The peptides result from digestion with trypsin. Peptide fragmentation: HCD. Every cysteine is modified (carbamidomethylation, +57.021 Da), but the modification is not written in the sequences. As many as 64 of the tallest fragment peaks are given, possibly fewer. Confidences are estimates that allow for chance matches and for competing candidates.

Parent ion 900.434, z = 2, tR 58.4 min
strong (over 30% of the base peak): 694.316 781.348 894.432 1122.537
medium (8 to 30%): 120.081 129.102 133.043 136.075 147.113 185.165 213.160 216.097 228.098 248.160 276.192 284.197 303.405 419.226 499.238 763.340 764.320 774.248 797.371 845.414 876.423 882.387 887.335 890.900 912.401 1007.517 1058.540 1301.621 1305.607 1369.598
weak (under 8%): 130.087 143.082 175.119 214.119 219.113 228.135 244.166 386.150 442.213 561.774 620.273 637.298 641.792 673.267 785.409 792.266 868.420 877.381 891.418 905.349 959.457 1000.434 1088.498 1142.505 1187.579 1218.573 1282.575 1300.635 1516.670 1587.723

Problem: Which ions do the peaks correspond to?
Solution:
147.113 → y1 +K
248.160 → y2 +T
797.371 → y7
912.401 → y8 +D
1122.537 → y10 +PL
561.774 → y10^2
1282.575 → y11 +C
641.792 → y11^2
1369.598 → y12 +S
1516.670 → y13 +F
1587.723 → y14 +A
213.160 → b2 +IV
284.197 → b3 +A
129.102 → y1-H2O
130.087 → y1-NH3
1058.540 → y10-CH4SO
1218.573 → y11-CH4SO
1305.607 → y12-CH4SO
185.165 → a2
891.418 → precursor-H2O^2
120.081 → Imm-F
133.043 → Imm-C(cam)

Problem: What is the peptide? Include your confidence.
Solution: {"IVAFSCPLDAM[Oxidation]TTETK": "high"}

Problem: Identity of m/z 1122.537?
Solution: Ion: y10. m/z: 1122.537. Corresponds to the last 10 residues (PLDAMTTETK), charge 1+.

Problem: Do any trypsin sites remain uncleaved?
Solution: Zero.

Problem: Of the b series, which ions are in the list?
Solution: b2 and b3.